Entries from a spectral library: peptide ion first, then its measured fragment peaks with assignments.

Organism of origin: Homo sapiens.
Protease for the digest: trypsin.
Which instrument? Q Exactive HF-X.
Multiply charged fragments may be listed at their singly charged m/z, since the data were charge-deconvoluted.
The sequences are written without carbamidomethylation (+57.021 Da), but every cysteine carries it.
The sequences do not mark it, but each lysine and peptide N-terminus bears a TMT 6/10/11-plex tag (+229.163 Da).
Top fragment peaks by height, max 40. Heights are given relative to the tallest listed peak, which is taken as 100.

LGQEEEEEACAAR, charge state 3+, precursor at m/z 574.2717
102.05 22 imm E
104.05 9
110.07 23
112.09 6 imm R-NH3
115.09 6
116.07 12
136.08 29
158.09 9 y1-NH3
175.12 37 y1
201.12 6
210.03 29
213.45 8
230.17 39 cleaved tag
241.08 11
242.00 8
247.20 14
248.18 7
338.18 8
376.28 16
400.28 9 b2
447.31 7
457.30 6
461.73 5
474.24 22
477.22 8 y4
528.33 13 b3
548.26 12 y5
647.32 7
657.38 12 b4
677.30 8 y6
713.43 15
786.42 8 b5
806.34 6 y7
835.38 12
1129.61 22
1248.60 22
1338.74 8
1528.86 9
1564.04 11
1719.60 100
Match probability: 99%

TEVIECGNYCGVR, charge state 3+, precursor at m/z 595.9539
102.05 16 imm E
110.07 16
133.04 19 imm C(cam)
136.08 18 imm Y
158.09 4 y1-NH3
175.12 23 y1
181.06 4
213.12 8
218.06 6 CG internal
230.17 26 cleaved tag
272.07 3
290.11 3
331.21 13 y3
332.10 5 CGN internal
376.28 10
432.27 7 a2
442.32 4
460.26 73 b2
474.21 5 y4-NH3
491.24 17 y4
495.17 3 CGNY internal
531.33 19 a3
545.29 4
559.33 100 b3
638.44 4
644.42 5 a4
654.30 14 y5
672.41 38 b4
736.40 12
768.35 9 y6
801.46 19 b5
804.49 3
825.37 29 y7
968.37 5 y8-NH3
985.40 19 y8
1096.42 4 y9-H2O
1114.44 11 y9
1191.63 7
1250.67 4
1787.16 5
Match probability: 99%

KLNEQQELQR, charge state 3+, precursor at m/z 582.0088
101.07 7 imm Q
110.07 6
112.05 4
112.09 4 imm R-NH3
175.12 28 y1
213.28 14
230.17 24 cleaved tag
286.15 4 y2-NH3
416.26 9 y3
559.43 13 a1
573.35 9
587.43 9 b1
672.52 11 a2
673.36 5 y5
786.56 4 a3
801.42 8 y6
814.55 8 b3
915.60 11 a4
943.60 14 b4
1007.58 9
1043.66 7 a5
1044.49 5
1071.65 21 b5
1088.68 5
1099.43 12
1099.62 5
1157.57 5
1162.83 17
1171.71 7 a6
1199.71 20 b6
1300.76 10 a7
1311.72 4 b7-NH3
1328.76 36 b7
1431.73 9
1434.75 5
1441.83 6 b8
1515.85 4
1571.86 14
1588.89 100
1726.99 28
Match probability: 99%

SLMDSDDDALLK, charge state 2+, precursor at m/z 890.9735
173.15 6
230.17 95 cleaved tag
289.21 8 a1
317.20 21 b1
365.24 7
376.28 72 y1
377.21 8
393.23 11
402.29 8 a2
412.28 10 b2-H2O
430.29 19 b2
450.26 7
489.36 34 y2
561.33 10 b3
602.44 8 y3
625.41 7
673.48 25 y4
676.35 33 b4
699.50 9
719.43 6
723.47 27
747.43 12
788.51 10 y5
809.47 7
994.44 6
1105.59 12 y8
1108.47 26 b8
1179.50 15 b9
1230.70 21
1292.58 13 b10
1306.83 22
1405.67 7 b11
1625.82 33
1690.91 10
1718.10 11
1762.94 13
1781.94 100
1793.03 9
1921.02 6
2514.36 10
Match probability: 99%